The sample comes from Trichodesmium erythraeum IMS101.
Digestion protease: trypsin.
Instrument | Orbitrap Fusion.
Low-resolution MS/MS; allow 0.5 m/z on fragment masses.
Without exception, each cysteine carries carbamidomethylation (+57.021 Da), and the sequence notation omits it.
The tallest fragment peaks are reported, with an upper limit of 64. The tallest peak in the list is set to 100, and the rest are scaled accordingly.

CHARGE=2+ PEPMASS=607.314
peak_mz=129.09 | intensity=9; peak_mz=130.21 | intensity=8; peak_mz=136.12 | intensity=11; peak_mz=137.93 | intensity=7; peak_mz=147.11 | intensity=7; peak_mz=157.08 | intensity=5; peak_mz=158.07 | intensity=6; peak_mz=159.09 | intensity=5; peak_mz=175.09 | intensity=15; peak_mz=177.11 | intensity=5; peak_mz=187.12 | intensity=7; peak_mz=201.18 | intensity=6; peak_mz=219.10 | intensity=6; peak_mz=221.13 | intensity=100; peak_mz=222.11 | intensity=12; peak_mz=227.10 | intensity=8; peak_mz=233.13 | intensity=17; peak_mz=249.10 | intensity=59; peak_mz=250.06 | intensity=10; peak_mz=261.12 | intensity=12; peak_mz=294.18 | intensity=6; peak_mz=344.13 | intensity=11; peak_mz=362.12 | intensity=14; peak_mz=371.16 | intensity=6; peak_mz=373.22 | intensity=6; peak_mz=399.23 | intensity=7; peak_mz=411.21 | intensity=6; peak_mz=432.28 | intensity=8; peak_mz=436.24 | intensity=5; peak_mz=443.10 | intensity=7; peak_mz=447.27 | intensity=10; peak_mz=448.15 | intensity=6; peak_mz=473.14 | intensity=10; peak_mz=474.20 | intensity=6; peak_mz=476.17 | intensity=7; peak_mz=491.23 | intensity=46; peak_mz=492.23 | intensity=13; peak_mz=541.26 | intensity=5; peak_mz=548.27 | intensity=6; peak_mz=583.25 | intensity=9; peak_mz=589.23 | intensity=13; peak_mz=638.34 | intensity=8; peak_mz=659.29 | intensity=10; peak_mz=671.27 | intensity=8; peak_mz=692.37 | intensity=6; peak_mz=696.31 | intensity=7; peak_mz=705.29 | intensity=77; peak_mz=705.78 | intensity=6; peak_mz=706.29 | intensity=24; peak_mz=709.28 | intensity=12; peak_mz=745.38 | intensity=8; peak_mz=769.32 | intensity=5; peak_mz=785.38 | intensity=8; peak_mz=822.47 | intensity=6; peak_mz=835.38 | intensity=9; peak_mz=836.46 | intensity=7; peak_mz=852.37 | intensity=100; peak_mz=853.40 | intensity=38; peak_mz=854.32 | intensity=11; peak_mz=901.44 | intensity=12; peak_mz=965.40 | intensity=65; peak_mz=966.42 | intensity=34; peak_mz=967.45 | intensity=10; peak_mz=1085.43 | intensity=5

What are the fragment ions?
175.09 y1
491.23 y4
705.29 y6
852.37 y7
965.40 y8
249.10 b2
362.12 b3
157.08 y1-18
158.07 y1-17
373.22 y3-17
473.14 y4-18
589.23 y5-17
835.38 y7-17
344.13 b3-18
221.13 a2
492.23 y4 M+1
853.40 y7 M+1
966.42 y8 M+1

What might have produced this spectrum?
1. TFLFVDTTNR | almost certain